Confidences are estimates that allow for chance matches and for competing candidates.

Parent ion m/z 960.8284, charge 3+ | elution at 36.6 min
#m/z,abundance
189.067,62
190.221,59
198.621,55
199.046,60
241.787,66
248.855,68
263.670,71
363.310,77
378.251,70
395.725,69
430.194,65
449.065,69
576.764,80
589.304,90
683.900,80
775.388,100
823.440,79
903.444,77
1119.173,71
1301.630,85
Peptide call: LLEQQQREQEALLAQQAQWQTQGR
Estimated confidence: about even
Other candidates: none close
Neutral mass: 2879.463 Da
Labelled peaks:
* 775.388 = y6
* 589.304 = y5
* 1301.630 = y11
* 903.444 = y7

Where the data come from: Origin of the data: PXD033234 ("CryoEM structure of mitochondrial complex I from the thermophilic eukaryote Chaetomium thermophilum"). The sample was sourced from Thermochaetoides thermophila. Experimental condition: material: purified mitochondrial complex I. The peptides come from proteins digested with trypsin. The instrument in this experiment was Orbitrap Fusion Lumos; ions were fragmented by HCD.